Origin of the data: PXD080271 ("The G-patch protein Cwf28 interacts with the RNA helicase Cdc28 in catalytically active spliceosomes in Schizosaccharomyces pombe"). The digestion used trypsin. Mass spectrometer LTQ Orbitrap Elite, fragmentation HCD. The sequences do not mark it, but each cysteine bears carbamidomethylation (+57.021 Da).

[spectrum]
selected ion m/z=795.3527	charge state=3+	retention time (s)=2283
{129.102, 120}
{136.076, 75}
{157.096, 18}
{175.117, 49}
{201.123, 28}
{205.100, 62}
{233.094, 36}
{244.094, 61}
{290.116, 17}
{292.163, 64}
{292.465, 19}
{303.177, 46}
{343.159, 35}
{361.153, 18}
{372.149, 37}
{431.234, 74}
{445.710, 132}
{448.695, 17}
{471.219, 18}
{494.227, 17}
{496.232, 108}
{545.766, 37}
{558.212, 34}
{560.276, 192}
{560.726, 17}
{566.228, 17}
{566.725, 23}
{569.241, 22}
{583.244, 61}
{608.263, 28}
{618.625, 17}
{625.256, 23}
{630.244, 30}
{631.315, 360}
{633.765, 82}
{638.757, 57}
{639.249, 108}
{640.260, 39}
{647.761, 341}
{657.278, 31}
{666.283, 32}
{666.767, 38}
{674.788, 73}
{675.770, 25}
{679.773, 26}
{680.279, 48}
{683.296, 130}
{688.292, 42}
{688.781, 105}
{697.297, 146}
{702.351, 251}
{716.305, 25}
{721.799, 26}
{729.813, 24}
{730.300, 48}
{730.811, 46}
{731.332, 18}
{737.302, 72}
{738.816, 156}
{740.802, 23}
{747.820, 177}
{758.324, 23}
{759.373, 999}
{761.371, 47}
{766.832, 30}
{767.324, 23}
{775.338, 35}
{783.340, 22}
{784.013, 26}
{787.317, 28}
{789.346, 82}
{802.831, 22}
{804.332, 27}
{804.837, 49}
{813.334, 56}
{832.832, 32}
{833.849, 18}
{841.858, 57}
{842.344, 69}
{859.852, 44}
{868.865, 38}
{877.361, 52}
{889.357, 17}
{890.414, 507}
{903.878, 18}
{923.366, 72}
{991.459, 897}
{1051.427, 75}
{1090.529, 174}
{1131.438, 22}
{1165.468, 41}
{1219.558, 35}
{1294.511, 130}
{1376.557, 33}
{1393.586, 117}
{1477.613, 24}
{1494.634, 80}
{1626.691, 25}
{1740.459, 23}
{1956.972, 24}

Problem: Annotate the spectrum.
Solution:
175.117: y1
303.177: y2
431.234: y3
560.276: y4
631.315: y5
702.351: y6
759.373: y7
890.414: y8
445.710: y8^2+
991.459: y9
496.232: y9^2+
1090.529: y10
545.766: y10^2+
1219.558: y11
731.332: y13^2+
292.163: b2
494.227: b4
608.263: b5
737.302: b6
923.366: b8
1051.427: b9
1165.468: b10
583.244: b10^2+
1294.511: b11
647.761: b11^2+
1393.586: b12
697.297: b12^2+
1494.634: b13
747.820: b13^2+
813.334: b14^2+
841.858: b15^2+
877.361: b16^2+
638.757: b11-H2O^2+
639.249: b11-NH3^2+
1376.557: b12-NH3
688.292: b12-H2O^2+
688.781: b12-NH3^2+
1477.613: b13-NH3
738.816: b13-H2O^2+
804.332: b14-H2O^2+
804.837: b14-NH3^2+
832.832: b15-H2O^2+
868.865: b16-NH3^2+
903.878: b17-H2O^2+
789.346: parent-H2O^3+
201.123: int. VT
205.100: int. TM-CO
233.094: int. TM
244.094: int. NE
290.116: int. TMG
343.159: int. NEV
361.153: int. TMGA
372.149: int. EQN
471.219: int. QNEV
136.076: Y immonium

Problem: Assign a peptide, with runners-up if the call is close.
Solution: YKDSNEGEQNEVTMGAAEQQR (confidence 0.98)